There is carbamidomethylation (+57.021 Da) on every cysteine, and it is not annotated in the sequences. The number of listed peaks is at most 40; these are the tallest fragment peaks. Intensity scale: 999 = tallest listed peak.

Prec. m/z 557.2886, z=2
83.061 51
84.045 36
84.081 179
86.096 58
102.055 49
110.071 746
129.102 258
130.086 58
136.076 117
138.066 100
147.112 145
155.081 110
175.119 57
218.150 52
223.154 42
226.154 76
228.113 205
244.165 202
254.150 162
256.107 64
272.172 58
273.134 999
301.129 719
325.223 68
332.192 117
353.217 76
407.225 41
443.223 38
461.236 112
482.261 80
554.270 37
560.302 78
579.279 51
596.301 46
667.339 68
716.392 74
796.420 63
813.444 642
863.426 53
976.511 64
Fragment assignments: 147.112 (y1); 218.150 (y2); 332.192 (y3); 461.236 (y4); 560.302 (y5); 716.392 (y7); 813.444 (y8); 407.225 (y8++); 976.511 (y9); 301.129 (b2); 554.270 (b5); 129.102 (y1-H2O); 130.086 (y1-NH3); 443.223 (y4-H2O); 796.420 (y8-NH3); 273.134 (a2); 155.081 (int. PG); 254.150 (int. PGV); 353.217 (int. PGVV); 482.261 (int. PGVVE); 596.301 (int. PGVVEN); 84.045 (Imm-E-H2O); 84.081 (Imm-K-NH3); 102.055 (Imm-E); 110.071 (Imm-H); 136.076 (Imm-Y)
Candidate peptides:
1. HYPGVVENAK [99%]
Theoretical neutral mass: 1112.5615 Da
Error: +1.1 ppm
Intensity explained: 82%
Bonds covered: 8 of 9
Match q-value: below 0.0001
Residues the ladder does not order: G4-V5

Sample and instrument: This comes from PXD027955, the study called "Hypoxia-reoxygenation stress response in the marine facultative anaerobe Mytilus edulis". Source species: Mytilus edulis. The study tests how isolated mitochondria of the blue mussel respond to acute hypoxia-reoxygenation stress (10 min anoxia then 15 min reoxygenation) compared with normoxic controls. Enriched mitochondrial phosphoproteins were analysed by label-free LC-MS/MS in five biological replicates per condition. The sample: material: digestive gland mitochondria; extract: phosphoprotein enrichment; treatment: normoxic control. Digestion: trypsin. Data acquired on Q Exactive.